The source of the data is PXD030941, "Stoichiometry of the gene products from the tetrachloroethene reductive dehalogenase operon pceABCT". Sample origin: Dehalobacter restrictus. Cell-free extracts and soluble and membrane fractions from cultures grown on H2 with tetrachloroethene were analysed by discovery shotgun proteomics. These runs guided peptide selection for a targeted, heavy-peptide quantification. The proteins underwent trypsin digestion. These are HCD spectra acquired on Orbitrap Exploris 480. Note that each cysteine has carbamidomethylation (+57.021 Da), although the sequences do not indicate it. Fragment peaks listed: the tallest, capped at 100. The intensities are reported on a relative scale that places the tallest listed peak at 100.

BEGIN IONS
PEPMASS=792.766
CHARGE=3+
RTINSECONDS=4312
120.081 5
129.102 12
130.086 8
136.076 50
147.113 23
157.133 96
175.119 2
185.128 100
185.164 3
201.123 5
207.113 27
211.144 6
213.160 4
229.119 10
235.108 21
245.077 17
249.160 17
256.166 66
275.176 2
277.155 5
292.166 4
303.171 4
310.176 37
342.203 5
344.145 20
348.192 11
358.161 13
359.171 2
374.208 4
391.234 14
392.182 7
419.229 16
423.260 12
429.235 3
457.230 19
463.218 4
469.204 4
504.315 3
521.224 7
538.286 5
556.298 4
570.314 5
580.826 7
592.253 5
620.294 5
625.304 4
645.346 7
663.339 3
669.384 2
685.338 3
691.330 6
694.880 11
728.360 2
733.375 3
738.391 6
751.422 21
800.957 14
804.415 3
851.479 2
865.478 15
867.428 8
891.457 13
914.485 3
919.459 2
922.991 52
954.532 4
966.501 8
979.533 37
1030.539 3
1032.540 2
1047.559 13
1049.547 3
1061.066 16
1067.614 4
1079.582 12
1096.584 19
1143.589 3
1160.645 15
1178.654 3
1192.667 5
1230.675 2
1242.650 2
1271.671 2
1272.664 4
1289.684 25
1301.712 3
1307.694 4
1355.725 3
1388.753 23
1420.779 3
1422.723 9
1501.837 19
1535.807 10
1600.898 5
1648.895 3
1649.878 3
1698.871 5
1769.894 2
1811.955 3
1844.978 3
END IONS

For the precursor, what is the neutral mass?
M = (m/z − 1.00728) × 3 = 2375.276 Da.

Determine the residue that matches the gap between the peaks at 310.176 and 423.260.
The gap amounts to 113.084; the matching residue is leucine or isoleucine (L/I) at residue mass 113.084.

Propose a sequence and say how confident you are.
1) ALAYIDEVLVEIRPQQDIYK (near certain, 99%)

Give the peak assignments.
129.102 y_1-H2O; 130.086 y_1-NH3; 136.076 imm Y; 147.113 y_1; 157.133 a_2; 185.128 b_2; 185.164 VL-CO internal; 201.123 ID-CO internal; 207.113 AY-CO internal; 213.160 VL internal; 229.119 ID internal; 235.108 AY internal; 245.077 DE internal; 249.160 YI-CO internal; 256.166 b_3; 277.155 YI internal; 292.166 y_2-H2O; 310.176 y_2; 342.203 EVL internal; 344.145 DEV internal; 348.192 LAY internal; 358.161 IDE internal; 391.234 a_4; 392.182 YID internal; 419.229 b_4; 423.260 y_3; 457.230 IDEV internal; 463.218 AYID internal; 469.204 PQQD internal; 521.224 YIDE internal; 538.286 y_4; 580.826 y_9++; 645.346 y_10++; 694.880 y_11++; 751.422 y_12++; 800.957 y_13++; 865.478 y_14++; 891.457 y_7; 914.485 y_15-NH3++; 922.991 y_15++; 979.533 y_16++; 1030.539 y_8-NH3; 1047.559 y_8; 1061.066 y_17++; 1096.584 y_18++; 1160.645 y_9; 1271.671 y_10-H2O; 1272.664 y_10-NH3; 1289.684 y_10; 1388.753 y_11; 1501.837 y_12; 1600.898 y_13; 1844.978 y_15

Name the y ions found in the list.
y1, y2, y3, y4, y7, y8, y9, y10, y11, y12, y13, y14, y15, y16, y17 and y18.

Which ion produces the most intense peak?
You are looking at b_2 at m/z 185.128, which corresponds to the first 2 residues (AL), charge 1+.